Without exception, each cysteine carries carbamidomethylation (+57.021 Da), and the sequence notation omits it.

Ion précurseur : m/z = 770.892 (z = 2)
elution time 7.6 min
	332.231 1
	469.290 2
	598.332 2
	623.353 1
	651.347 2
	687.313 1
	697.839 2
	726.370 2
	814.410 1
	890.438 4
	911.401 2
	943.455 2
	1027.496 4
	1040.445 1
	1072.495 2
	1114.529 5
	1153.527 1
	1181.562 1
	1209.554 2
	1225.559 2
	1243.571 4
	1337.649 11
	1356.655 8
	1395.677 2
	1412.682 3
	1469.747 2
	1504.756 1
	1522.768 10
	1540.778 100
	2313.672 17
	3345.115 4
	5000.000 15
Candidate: ALLESHYEEHKGK
P(correct): 65%
Close rivals: AILESHYEEHKGK (prob. 35%)
Identified fragments under the best match:
332.231,y3
469.290,y4
598.332,y5
623.353,a6
651.347,b6
697.839,b12(2+)
726.370,y12-H2O(2+)
814.410,b7
890.438,y7
943.455,b8
1027.496,y8
1072.495,b9
1114.529,y9
1181.562,a10
1209.554,b10
1225.559,y10-H2O
1243.571,y10
1337.649,b11
1356.655,y11
1469.747,y12
1540.778,precursor

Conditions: The biological material was derived from Adineta vaga. Conditions of this sample: material: whole animal soluble protein extract. Proteins were digested with trypsin. Data acquired on timsTOF Pro.